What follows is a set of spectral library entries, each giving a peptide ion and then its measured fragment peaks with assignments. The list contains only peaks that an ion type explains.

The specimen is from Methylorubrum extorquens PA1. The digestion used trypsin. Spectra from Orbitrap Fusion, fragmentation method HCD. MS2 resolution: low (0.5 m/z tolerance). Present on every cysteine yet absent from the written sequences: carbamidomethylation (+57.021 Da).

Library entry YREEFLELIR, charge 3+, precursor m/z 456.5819
120.1 39 immonium F
136.0 8 immonium Y
158.1 3 y(1)-NH3
175.1 38 y(1)
271.3 9 y(2)-NH3
288.2 22 y(2)
363.2 3 b(5) 2+
384.3 3 y(3)-NH3
401.3 54 y(3)
402.4 6 y(3) isotope
421.3 3 a(3)
449.2 3 b(3)
512.4 17 y(4)-H2O
530.4 100 y(4)
531.3 20 y(4) isotope
550.4 11 a(4)
578.3 53 b(4)
579.3 11 b(4) isotope
643.7 30 y(5)
644.6 3 y(5) isotope
725.4 58 b(5)
726.4 17 b(5) isotope
838.6 11 b(6)
967.6 3 b(7)
Est. probability: 0.99

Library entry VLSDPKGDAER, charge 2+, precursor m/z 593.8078
175.1 14 y(1)
185.2 49 a(2)
213.1 33 b(2)
282.2 3 b(3)-H2O
300.2 3 b(3)
375.2 21 y(3)
376.1 2 y(3) isotope
386.8 100 y(7) 2+
397.2 4 b(4)-H2O
415.3 14 b(4)
416.4 2 b(4) isotope
444.3 3 y(8) 2+
487.8 47 y(9) 2+
544.4 36 y(10) 2+
547.4 15 y(5)
548.4 2 y(5) isotope
585.0 11 prec-H2O 2+
675.4 5 y(6)
772.6 73 y(7)
773.7 13 y(7) isotope
812.5 11 b(8)
813.5 3 b(8) isotope
887.5 6 y(8)
956.6 2 y(9)-H2O
974.6 39 y(9)
975.6 9 y(9) isotope
1012.6 4 b(10)
Est. probability: 0.99

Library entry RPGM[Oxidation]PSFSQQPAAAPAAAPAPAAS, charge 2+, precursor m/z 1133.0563
177.1 2 y(2)
254.1 8 b(2)
283.2 3 a(3)
311.2 14 b(3)
327.2 5 y(4)-H2O
345.2 100 y(4)
416.3 7 y(5)
458.4 3 b(4)
495.4 6 y(6)-H2O
513.4 96 y(6)
514.3 11 y(6) isotope
584.4 29 y(7)
585.3 3 y(7) isotope
655.6 2 y(8)
686.5 9 b(13) 2+
722.1 15 b(14) 2+
789.5 4 b(7)
806.0 9 b(16) 2+
823.6 23 y(10)
824.5 3 y(10) isotope
841.6 11 b(17) 2+
894.6 8 y(11)
1004.5 3 b(9)
1300.9 3 b(12)
1371.8 8 b(13)
1442.8 16 b(14)
1443.7 5 b(14) isotope
1681.9 3 b(17)
1753.1 8 b(18)
1754.2 3 b(18) isotope
Est. probability: 0.99

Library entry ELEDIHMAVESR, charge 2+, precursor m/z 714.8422
262.3 7 y(2)
415.2 34 y(7) 2+
471.8 12 y(8) 2+
487.4 12 b(4)
490.4 11 y(4)
529.7 8 y(9) 2+
561.4 17 y(5)
593.9 19 y(10) 2+
650.5 9 y(11) 2+
692.6 32 y(6)
706.0 100 prec-H2O 2+
829.6 58 y(7)
850.5 7 b(7)-H2O
1139.8 7 a(10)
1186.7 22 y(10)
1226.8 6 a(11)
Est. probability: 0.99